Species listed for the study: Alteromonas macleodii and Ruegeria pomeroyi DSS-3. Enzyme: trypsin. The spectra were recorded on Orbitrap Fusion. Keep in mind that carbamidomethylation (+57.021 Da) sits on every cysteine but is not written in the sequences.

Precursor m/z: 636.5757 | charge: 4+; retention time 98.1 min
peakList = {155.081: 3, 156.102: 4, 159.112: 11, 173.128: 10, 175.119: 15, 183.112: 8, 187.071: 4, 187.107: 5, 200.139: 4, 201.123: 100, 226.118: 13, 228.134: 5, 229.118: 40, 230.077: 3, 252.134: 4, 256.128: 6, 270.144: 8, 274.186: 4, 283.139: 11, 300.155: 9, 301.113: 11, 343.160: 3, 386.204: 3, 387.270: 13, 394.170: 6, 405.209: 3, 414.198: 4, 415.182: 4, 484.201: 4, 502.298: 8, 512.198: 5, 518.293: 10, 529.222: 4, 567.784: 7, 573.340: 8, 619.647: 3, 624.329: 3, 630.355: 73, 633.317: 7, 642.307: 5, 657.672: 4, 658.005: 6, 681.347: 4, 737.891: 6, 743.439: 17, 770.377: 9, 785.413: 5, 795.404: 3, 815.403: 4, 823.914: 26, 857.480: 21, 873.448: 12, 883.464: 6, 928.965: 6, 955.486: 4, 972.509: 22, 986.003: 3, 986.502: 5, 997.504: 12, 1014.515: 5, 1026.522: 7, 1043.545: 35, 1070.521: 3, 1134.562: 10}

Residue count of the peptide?
Peptide length = 23 residues.

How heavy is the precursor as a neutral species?
(m/z − 1.00728) × 4 = 2542.274 Da.

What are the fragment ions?
y1 175.119, y3 405.209, y4 518.293, y5 633.317, y6 770.377, y7 883.464, y8 997.504, y9 1134.562, y9^2 567.784, y10^2 624.329, y11^2 681.347, y12^2 737.891, y13^2 795.404, y14^2 823.914, y15^2 873.448, y17^2 986.003, y17^3 657.672, y18^2 1014.515, b2 201.123, y14-NH3^2 815.403, y16-NH3^2 928.965, y19-NH3^2 1070.521, b2-H2O 183.112, b3-H2O 270.144, a2 173.128, internal GP 155.081, internal SV-CO 159.112, internal EG 187.071, internal SV 187.107, internal QV-CO 200.139, internal PQ 226.118, internal QV 228.134, internal VE 229.118, internal GPQ 283.139, internal DLN 343.160, y17^3 13C 658.005, y17^2 13C 986.502

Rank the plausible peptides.
  ISSVEGPQVGDLNLHNLHDLTER (confidence 0.99)

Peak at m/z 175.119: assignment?
Ion: y1. m/z: 175.119. Corresponds to the last residue (R), charge 1+.

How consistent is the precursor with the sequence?
The mass error is -1.5 ppm, as the calculated m/z is 636.5767.

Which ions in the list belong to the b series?
b2.